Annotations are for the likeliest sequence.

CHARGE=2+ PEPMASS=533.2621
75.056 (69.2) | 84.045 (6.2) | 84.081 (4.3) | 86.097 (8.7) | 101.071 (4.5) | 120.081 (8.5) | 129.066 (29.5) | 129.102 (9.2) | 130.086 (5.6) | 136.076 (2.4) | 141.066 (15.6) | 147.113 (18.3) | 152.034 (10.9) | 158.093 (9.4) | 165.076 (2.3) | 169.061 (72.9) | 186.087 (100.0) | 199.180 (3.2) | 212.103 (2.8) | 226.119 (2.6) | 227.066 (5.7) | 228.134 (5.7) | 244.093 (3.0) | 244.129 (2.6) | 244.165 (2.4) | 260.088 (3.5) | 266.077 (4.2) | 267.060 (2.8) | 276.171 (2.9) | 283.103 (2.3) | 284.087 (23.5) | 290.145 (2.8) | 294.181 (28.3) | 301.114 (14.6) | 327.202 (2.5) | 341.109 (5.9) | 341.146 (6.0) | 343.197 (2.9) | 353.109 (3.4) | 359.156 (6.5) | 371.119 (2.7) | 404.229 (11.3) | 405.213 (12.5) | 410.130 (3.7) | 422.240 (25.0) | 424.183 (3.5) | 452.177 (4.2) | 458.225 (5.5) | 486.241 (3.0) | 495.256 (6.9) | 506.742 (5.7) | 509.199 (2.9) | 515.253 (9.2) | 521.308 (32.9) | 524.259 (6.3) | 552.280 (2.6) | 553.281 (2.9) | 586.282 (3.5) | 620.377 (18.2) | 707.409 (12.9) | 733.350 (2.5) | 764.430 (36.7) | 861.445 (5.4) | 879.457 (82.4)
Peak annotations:
- y1, 147.113
- y2, 294.181
- y3, 422.240
- y4, 521.308
- y5, 620.377
- y6, 707.409
- y7, 764.430
- y8, 879.457
- b2, 186.087
- b3, 301.114
- y1-H2O, 129.102
- y1-NH3, 130.086
- y2-H2O, 276.171
- y3-H2O, 404.229
- y3-NH3, 405.213
- y8-H2O, 861.445
- y9-H2O++, 495.256
- b2-NH3, 169.061
- b3-H2O, 283.103
- b3-NH3, 284.087
- b4-NH3, 341.109
- a2, 158.093
- precursor-NH3++, 524.259
- GSV-H2O internal, 226.119
- VQ internal, 228.134
- QD internal, 244.093
- GSV internal, 244.129
- DGS internal, 260.088
- VVQ internal, 327.202
- GSVV internal, 343.197
- DGSV internal, 359.156
- imm. Q-NH3, 84.045
- imm. K-NH3, 84.081
- imm. Q, 101.071
- imm. F, 120.081
Candidates, best first:
#1 GQDGSVVQFK picked at isotope +1, fairly confident, 90%
Mods: none
Calculated mass: 1063.5298 Da
Intensity explained: 73%
Bonds covered: 8 of 9
Observed mass: 1064.510 Da (M+1 peak)
Order not shown by the fragments: G1-Q2

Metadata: In terms of species, the sample is from Homo sapiens. Sample conditions: strain: U2OS; treatment: hydroxyurea; time: 2 h; extract: His10-SUMO-2 conjugate purification (denaturing). The spectra were recorded with HCD fragmentation.